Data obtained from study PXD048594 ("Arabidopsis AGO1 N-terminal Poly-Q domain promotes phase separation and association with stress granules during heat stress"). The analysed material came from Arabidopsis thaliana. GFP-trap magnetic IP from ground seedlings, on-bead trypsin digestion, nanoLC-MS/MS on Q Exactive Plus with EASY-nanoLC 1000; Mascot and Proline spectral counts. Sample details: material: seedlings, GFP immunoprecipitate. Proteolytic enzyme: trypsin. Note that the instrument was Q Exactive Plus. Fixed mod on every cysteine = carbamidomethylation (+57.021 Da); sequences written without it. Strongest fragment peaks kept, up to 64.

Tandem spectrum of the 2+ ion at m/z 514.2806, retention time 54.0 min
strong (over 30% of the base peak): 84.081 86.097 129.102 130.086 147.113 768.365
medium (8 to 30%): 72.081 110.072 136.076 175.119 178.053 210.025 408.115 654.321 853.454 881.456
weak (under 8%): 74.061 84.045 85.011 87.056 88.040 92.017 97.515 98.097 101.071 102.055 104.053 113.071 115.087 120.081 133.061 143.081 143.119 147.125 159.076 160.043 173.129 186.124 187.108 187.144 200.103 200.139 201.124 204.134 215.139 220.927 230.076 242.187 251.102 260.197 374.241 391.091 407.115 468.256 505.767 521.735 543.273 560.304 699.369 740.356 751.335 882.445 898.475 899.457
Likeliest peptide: (-17.03)-QSLRADNIK, probability 99%
Mods: cyclisation to pyroglutamate on the N-terminus
Molecular formula: C43H74N14O15
Monoisotopic mass: 1026.5458 Da
Precursor error: +0.8 ppm
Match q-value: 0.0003
Precursor neutral mass: 1026.547 Da
Identified fragments: 147.113 [y1] | 260.197 [y2] | 374.241 [y3] | 560.304 [y5] | 468.256 [b4] | 654.321 [b6] | 768.365 [b7] | 881.456 [b8] | 129.102 [y1-H2O] | 130.086 [y1-NH3] | 242.187 [y2-H2O] | 543.273 [y5-NH3] | 751.335 [b7-NH3] | 84.045 [a1] | 853.454 [a8] | 505.767 [parent-NH3++] | 173.129 [internal-SL-CO] | 201.124 [internal-SL] | 230.076 [internal-DN] | 84.081 [K-NH3 immonium] | 86.097 [L/I immonium] | 87.056 [N immonium] | 88.040 [D immonium] | 101.071 [Q immonium]